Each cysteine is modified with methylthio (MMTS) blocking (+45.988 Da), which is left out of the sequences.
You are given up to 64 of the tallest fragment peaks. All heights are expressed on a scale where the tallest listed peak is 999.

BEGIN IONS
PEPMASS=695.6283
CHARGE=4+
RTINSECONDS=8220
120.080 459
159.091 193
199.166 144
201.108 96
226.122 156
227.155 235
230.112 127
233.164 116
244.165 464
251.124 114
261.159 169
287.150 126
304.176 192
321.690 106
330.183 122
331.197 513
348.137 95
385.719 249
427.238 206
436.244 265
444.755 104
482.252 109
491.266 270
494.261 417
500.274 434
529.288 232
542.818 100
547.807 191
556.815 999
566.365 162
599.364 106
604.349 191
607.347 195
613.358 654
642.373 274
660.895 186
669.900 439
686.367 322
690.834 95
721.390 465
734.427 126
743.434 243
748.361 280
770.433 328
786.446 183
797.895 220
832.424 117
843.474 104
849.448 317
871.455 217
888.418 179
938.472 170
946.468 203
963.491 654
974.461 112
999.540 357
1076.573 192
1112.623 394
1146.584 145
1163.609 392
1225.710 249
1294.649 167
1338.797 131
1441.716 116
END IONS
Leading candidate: FRPQLQTQLILFMSLNQNIYSPK
Probability correct: 0.99
Mods: none | Matched intensity: 78% | Bond coverage: 19 of 22 | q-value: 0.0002 | Residues the ladder does not order: F1-R2, P3-Q4, P22-K23
Identified fragments: y2+ (244.165), y3+ (331.197), y4+ (494.261), y5+ (607.347), y6+ (721.390), y7+ (849.448), y8+ (963.491), y8++ (482.252), y9+ (1076.573), y10+ (1163.609), y11+ (1294.649), y12+ (1441.716), b2+ (304.176), b4+ (529.288), b5+ (642.373), b5++ (321.690), b6+ (770.433), b6++ (385.719), b7++ (436.244), b8+ (999.540), b8++ (500.274), b9+ (1112.623), b9++ (556.815), b10+ (1225.710), b10++ (613.358), b11+ (1338.797), b11++ (669.900), b12++ (743.434), y7-NH3+ (832.424), y8-NH3+ (946.468), y10-NH3+ (1146.584), b2-NH3+ (287.150), b7-H2O++ (427.238), b8-H2O++ (491.266), b9-H2O++ (547.807), b10-H2O++ (604.349), b11-H2O++ (660.895), b12-H2O++ (734.427), internal QT (230.112), internal LF-CO (233.164), internal LF (261.159), Imm-F (120.080)

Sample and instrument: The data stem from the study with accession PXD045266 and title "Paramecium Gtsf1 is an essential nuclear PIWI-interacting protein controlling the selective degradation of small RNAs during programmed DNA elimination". The sample under study is from Paramecium triaurelia. Recorded for this sample: strain: 51; material: whole cells; time: about 1.5 h before onset of autogamy; extract: anti-FLAG immunoprecipitation. Protease: trypsin. Which instrument? LTQ Orbitrap Elite.